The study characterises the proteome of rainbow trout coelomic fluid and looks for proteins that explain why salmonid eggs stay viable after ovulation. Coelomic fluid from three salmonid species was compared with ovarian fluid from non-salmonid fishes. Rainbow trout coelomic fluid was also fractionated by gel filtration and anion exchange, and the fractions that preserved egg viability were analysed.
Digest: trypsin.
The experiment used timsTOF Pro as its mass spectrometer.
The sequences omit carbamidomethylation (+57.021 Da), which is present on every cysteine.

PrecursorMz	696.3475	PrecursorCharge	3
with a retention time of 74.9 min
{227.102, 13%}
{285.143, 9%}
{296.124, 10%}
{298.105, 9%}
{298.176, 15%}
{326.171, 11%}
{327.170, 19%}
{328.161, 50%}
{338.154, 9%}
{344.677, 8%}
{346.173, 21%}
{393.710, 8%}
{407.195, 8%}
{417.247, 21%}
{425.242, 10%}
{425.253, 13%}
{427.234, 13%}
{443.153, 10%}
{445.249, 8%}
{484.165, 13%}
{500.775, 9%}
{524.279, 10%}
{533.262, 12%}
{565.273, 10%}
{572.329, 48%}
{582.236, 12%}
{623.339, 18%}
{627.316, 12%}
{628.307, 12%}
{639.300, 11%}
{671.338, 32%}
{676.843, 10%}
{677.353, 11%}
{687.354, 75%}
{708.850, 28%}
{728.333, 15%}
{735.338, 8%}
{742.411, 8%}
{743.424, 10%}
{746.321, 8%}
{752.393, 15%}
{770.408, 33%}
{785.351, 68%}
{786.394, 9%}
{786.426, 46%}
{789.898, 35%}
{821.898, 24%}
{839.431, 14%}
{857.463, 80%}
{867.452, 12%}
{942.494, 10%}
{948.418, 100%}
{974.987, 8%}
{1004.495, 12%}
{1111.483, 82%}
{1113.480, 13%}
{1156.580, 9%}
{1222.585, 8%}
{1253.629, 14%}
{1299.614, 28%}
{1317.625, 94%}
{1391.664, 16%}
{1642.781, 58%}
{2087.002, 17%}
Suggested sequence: FPTVPEVPSEM(ox)AVDFHLR (confidence 99%)
PTMs: oxidation on M11
Elemental formula: C95H143N23O28S
Calculated monoisotopic mass: 2086.0194 Da
Cleavages seen: 10 of 17
Precursor neutral mass: 2086.021 Da
Residues whose order the peaks leave open: F1-T3, P5-E6, S9-E10, F15-R18
Peak assignments: internal PE = 227.102, internal PTV = 298.176, internal VPE = 326.171, b3-H2O = 328.161, b3 = 346.173, y6^2 = 393.710, a4 = 417.247, internal VPEV = 425.242, b4-H2O = 427.234, b4 = 445.249, b5-H2O = 524.279, y4 = 572.329, internal PTVPEV = 623.339, internal PEVPSE = 639.300, b6 = 671.338, y5 = 687.354, y12^2 = 708.850, a7 = 742.411, b7-H2O = 752.393, b7 = 770.408, y6 = 786.426, y14-CH4SO^2 = 789.898, y14^2 = 821.898, y7 = 857.463, b8 = 867.452, y8 = 1004.495, y11-CH4SO = 1253.629, y11-H2O = 1299.614, y11 = 1317.625, y14 = 1642.781